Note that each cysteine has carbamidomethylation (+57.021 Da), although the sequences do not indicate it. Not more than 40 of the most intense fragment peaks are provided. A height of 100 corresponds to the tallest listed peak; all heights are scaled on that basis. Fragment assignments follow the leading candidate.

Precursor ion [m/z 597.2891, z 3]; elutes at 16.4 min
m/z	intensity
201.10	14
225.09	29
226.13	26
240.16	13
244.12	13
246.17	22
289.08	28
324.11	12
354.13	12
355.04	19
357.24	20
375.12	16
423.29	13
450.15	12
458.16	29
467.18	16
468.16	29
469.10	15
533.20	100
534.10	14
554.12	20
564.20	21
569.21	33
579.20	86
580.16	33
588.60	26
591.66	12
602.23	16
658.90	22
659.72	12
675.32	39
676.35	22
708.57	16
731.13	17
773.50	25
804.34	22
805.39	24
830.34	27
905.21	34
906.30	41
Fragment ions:
658.90  y_11++
708.57  y_12++
375.12  b_3
602.23  y_5 or b_5
731.13  y_6 or b_6
Plausible peptides:
1. MNEVKEQAEENANKR - highly likely, 90%
Modified residues: none; Formula: C71H120N24O28S; Theoretical neutral mass: 1788.8425 Da; Share of listed intensity explained: 9%; Cleavages seen: 2 of 14; Protein match: ATP-dependent protease ATPase subunit ClpY (clpY, P39778); Residues: 118-132; Species: Bacillus subtilis; Measured neutral mass: 1788.845 Da; Stretches of unproven order: M1-E3, K5-R15

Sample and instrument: The sample under study is from Bacillus subtilis subsp. subtilis NCIB 3610 = ATCC 6051 = DSM 10. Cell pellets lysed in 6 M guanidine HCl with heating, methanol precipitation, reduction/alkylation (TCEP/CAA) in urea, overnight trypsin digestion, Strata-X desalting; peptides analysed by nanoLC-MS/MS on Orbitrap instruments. The sample: strain: NCIB 3610; material: pellicle biofilm cells; time: 32 h. Cleaved with trypsin. Acquired with HCD fragmentation. Fragment masses are of low resolution, good to about 0.5 m/z.